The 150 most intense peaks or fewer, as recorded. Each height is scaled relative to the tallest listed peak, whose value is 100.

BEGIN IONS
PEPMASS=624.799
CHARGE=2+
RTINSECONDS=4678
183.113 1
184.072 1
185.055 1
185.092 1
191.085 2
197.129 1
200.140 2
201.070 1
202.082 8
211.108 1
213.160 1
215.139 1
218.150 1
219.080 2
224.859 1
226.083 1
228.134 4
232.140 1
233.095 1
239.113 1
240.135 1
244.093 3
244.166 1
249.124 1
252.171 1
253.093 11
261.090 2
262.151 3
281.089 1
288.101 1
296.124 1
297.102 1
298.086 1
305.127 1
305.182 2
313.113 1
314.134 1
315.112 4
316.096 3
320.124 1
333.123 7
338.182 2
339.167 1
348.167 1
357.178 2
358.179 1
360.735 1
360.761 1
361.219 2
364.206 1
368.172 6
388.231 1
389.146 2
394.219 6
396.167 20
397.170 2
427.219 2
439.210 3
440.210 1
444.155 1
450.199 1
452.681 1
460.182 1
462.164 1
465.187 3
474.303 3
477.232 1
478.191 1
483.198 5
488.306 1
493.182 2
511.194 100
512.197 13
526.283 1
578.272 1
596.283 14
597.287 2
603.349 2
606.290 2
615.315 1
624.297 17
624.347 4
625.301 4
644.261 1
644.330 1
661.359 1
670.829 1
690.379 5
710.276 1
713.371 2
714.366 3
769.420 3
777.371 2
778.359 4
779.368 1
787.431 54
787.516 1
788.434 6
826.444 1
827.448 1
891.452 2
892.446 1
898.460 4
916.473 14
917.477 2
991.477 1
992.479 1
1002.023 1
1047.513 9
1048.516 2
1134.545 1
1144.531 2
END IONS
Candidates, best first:
  NSMEPSELVSR: secure
Modified residues: none; Matched intensity: 33%; Backbone bonds with an ion: 9 of 10; Protein match: Flavinylation-associated cytochrome domain-containing protein (CT0275, Q8KFP7); Location: 261-271; Organism: Chlorobaculum tepidum; Residues whose order the peaks leave open: S10-R11
Interpreted peaks: 787.431 [y_7], 916.473 [y_8], 1047.513 [y_9], 202.082 [b_2], 333.123 [b_3], 788.434 [y_7 M+1], 394.219 [y_7(2+)], 690.379 [y_6], 315.112 [b_3-H2O], 898.460 [y_8-H2O], 474.303 [y_4], 316.096 [b_3-NH3], 769.420 [y_7-H2O], 262.151 [y_2], 361.219 [y_3], 603.349 [y_5], 427.219 [internal-PSEL], 917.477 [y_8 M+1], 1048.516 [y_9 M+1], 314.134 [internal-EPS], 296.124 [internal-EPS-H2O], 462.164 [b_4], 184.072 [b_2-H2O], 1134.545 [y_10], 305.127 [a_3], 444.155 [b_4-H2O], 526.283 [internal-PSELV], 185.055 [b_2-NH3]

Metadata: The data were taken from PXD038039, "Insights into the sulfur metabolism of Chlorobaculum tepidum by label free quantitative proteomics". Sampled organism(s): Chlorobaculum tepidum TLS. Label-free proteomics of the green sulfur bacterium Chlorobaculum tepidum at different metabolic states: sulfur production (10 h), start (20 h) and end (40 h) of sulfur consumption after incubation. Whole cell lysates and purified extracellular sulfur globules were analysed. Sample details: material: whole cell lysate; time: 40 hours post incubation. The digestion used trypsin. The method of fragmentation was HCD.